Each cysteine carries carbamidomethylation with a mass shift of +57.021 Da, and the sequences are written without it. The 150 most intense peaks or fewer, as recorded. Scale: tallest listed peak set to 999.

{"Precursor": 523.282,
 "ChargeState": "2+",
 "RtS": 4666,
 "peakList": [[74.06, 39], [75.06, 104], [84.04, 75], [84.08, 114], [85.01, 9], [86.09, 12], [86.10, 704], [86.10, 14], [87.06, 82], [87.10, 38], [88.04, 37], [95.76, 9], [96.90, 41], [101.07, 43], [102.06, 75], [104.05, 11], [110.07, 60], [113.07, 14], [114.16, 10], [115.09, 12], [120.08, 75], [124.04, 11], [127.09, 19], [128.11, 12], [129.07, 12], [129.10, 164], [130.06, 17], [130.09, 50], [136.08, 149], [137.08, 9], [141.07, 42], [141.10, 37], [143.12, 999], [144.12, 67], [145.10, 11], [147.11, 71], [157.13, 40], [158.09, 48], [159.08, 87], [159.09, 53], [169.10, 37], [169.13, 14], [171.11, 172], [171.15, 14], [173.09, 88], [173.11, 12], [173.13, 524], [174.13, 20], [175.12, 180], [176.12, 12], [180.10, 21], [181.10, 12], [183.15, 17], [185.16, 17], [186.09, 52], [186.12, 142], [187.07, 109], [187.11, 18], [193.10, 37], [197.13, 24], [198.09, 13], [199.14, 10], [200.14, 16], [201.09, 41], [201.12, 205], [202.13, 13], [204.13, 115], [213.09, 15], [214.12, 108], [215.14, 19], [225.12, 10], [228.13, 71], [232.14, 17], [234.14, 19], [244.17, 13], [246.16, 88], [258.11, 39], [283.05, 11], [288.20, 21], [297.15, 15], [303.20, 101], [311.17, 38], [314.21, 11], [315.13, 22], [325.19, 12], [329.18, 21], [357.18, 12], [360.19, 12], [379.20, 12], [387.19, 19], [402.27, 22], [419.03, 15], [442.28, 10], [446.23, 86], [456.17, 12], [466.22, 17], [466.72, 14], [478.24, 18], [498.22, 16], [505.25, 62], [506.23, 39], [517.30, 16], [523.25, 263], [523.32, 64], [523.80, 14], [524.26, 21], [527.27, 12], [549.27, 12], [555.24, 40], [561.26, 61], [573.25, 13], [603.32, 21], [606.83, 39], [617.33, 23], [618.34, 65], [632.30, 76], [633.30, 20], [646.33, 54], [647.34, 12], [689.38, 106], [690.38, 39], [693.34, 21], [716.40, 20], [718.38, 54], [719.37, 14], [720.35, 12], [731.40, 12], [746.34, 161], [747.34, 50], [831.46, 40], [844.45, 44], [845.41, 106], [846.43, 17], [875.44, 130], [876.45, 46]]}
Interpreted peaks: 147.11: y1 +K, 204.13: y2 +G, 303.20: y3 +V, 402.27: y4 +V, 517.30: y5 +D, 618.34: y6 +T, 689.38: y7 +A, 875.44: y9 +GE, 171.11: b2 +GI, 228.13: b3 +G, 357.18: b4 +E, 129.10: y1-H2O, 130.09: y1-NH3, 186.12: y2-H2O, 187.11: y2-NH3, 143.12: a2, 200.14: a3, 329.18: a4, 258.11: int. GEA, 387.19: int. ATDV, 74.06: Imm-T, 84.04: Imm-E-H2O, 84.08: Imm-K-NH3, 86.10: Imm-L/I, 88.04: Imm-D, 102.06: Imm-E, 87.10: Imm-L/I isotope, 144.12: a2 isotope, 690.38: y7 isotope, 876.45: y9 isotope
Plausible peptides:
  GIGEATDVVGK	very high, 99%
Monoisotopic mass: 1044.5451 Da | Bond coverage: 9 of 10 | Neutral mass: 1044.549 Da
Likely interfering peptide: SIVNADAEAR [z=2] - 175.12: y1, 201.12: b2, 246.16: y2, 446.23: y4, 561.26: y5, 632.30: y6, 746.34: y7, 845.41: y8

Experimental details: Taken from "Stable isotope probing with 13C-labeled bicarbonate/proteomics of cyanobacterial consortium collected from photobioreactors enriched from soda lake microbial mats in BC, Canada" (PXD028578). Sample conditions: organism: cyanobacterial consortium (Candidatus Phormidium alkaliphilum with heterotrophic bacteria); material: cell pellet; treatment: 13C-bicarbonate (2% 13C); setting: stirred photobioreactor, 16:8 h light:dark. Digestion: trypsin. For these measurements the instrument was Q Exactive and fragmentation was done by HCD.